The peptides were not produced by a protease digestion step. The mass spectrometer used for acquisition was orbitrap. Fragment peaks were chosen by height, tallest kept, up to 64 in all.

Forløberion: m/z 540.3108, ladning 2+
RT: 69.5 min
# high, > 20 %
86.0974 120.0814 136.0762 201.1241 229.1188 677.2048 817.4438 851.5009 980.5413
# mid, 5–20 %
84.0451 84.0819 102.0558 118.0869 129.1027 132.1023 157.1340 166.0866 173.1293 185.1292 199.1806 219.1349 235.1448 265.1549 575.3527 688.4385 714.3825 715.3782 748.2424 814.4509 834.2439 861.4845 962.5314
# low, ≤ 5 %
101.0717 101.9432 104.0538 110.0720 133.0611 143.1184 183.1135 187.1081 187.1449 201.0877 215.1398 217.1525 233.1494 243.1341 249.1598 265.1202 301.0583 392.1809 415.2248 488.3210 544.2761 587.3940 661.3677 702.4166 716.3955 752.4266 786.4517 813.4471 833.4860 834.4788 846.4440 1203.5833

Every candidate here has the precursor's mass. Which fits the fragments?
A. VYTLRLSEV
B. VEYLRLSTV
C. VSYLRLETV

B, which is VEYLRLSTV. Per candidate, the matched b and y ions number 4 for A, 11 for B and 6 for C.

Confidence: 99%
Peak identities: 118.0869 [y1] | 219.1349 [y2] | 575.3527 [y5] | 688.4385 [y6] | 851.5009 [y7] | 980.5413 [y8] | 229.1188 [b2] | 392.1809 [b3] | 661.3677 [b5] | 861.4845 [b7] | 962.5314 [b8] | 833.4860 [y7-H2O] | 834.4788 [y7-NH3] | 201.1241 [a2] | 84.0451 [immonium E-H2O] | 86.0974 [immonium L/I] | 102.0558 [immonium E] | 136.0762 [immonium Y]